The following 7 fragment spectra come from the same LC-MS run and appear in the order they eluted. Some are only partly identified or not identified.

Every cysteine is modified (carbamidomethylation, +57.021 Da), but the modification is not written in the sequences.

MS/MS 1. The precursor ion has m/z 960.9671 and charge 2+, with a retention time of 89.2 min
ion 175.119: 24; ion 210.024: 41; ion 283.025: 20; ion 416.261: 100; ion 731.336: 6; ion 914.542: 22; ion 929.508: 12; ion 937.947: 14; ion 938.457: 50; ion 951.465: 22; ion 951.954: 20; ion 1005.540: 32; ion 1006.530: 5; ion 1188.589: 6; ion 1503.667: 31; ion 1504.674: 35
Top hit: TRTNEEGMAPLTSDAVAR selected as M+2
Estimated confidence: 60%
Assignments: y1 (175.119); y4 (416.261); y9 (929.508); y12 (1188.589); b6 (731.336); b14 (1503.667); parent-NH3++ (951.465); b14 iso1 (1504.674)

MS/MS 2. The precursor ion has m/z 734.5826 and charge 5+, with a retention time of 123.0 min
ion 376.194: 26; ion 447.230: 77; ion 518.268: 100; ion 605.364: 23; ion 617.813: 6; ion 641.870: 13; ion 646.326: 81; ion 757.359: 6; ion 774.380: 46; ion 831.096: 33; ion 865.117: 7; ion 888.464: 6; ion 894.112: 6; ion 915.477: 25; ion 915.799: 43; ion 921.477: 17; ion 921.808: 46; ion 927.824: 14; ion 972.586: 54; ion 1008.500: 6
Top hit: SSSYTVAKREDRPTSSKPSAPFITSTLQQAASNR
Estimated confidence: 40%
Could also be: ASSYSVVKREDRPTSSKPSAPFITSTLQQAASNR selected as M+2, 20%
More than one peptide fits the precursor and some of the fragments.
Assignments (best match): y3 (376.194); y4 (447.230); y5 (518.268); y6 (646.326); y7 (774.380); y7-NH3 (757.359)

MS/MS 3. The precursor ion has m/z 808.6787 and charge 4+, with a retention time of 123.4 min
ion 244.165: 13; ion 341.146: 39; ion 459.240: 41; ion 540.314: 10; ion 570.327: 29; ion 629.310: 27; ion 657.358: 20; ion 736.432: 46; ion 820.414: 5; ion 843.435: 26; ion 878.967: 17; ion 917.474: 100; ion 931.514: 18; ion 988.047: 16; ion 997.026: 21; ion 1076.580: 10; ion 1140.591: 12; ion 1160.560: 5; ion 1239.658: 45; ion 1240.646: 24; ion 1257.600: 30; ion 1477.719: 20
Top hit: ATGQPLTKVEDVPVKPSNIPNEPYSPTQPK
Estimated confidence: 55%
Could also be: ATGKPLTQVDEVPVKPSNIPNEPYSPTQPK, 35%
More than one peptide fits the precursor and some of the fragments.
Assignments (best match): y2 (244.165); y5 (570.327); y6 (657.358); y7 (820.414); y8 (917.474); y8++ (459.240); y10 (1160.560); y11++ (629.310); y18++ (997.026); b11 (1140.591); b12 (1239.658); b18++ (931.514); b19++ (988.047); b4-NH3 (341.146)

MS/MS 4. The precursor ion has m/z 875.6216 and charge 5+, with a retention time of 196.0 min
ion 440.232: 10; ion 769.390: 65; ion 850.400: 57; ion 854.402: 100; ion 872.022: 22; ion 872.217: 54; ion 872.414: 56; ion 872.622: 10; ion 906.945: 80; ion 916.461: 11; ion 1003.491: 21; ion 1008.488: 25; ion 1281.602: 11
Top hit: SNSSARPESLGEYLAHLPLSDEQRAELASCTSFSELHQR selected as M+1
Estimated confidence: 55%
Assignments: y3 (440.232); y6 (769.390); y7 (916.461); y8 (1003.491); y22+++ (854.402); b16++ (850.400); b17++ (906.945)

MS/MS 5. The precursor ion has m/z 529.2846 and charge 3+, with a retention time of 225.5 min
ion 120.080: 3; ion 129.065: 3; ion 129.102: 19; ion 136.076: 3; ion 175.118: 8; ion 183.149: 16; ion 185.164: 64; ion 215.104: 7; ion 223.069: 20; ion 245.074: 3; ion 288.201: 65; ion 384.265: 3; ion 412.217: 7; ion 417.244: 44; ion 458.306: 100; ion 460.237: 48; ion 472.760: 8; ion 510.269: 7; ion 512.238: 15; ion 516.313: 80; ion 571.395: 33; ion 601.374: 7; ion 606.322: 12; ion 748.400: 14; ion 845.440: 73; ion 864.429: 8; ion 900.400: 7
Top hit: AGNPLGLVDTMVELR selected as M+1
Estimated confidence: 98%
Modified residues: none
Molecular formula: C68H117N19O22S
Assignments: y1 (175.118); y2 (288.201); y3 (417.244); y4 (516.313); y6 (748.400); b2 (129.065); b6 (510.269); b7-NH3 (606.322)

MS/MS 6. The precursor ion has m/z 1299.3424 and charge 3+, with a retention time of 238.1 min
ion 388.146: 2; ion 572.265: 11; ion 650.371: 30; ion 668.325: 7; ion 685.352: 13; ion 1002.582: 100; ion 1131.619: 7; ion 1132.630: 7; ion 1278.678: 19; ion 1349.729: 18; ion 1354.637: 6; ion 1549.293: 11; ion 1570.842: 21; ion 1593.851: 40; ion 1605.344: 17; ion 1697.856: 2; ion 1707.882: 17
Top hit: NSDALALIDESTVKLPYEQVNPFAFEPAIAPHVAAR selected as M+2
Estimated confidence: 90%
Modified residues: none
Molecular formula: C177H273N45O54
Assignments: y6 (650.371); y10 (1002.582); y11 (1131.619); y12 (1278.678); y13 (1349.729); y15 (1593.851); y16 (1707.882); y29++ (1605.344); b4 (388.146); b6 (572.265); b7 (685.352); b15 (1570.842); b7-NH3 (668.325); y11 iso1 (1132.630)

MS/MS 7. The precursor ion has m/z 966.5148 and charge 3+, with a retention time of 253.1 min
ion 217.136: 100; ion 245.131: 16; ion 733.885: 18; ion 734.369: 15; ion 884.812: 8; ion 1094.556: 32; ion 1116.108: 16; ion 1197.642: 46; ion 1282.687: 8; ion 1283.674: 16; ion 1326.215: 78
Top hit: MLSGLYGLLRPLDLMQPYRLEMGTK selected as M+2
Estimated confidence: 90%
Modified residues: none
Molecular formula: C130H215N33O35S3
Assignments: y9 (1094.556); y12++ (733.885); y19++ (1116.108); y20++ (1197.642); y22++ (1282.687); y23++ (1326.215); b2 (245.131); a2 (217.136)

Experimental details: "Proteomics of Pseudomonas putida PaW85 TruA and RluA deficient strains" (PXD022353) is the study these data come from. The sample comes from Pseudomonas putida KT2440. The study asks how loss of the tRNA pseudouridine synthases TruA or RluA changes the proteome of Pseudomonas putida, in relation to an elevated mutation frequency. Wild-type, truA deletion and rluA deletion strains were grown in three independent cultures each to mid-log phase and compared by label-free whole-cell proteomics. Sample details: strain: PaW85 (KT2440 isogenic); material: whole cells; genotype: truA deletion; medium: M9 glucose + casamino acids; time: mid-log phase. Enzyme: trypsin. The instrument in this experiment was LTQ Orbitrap XL.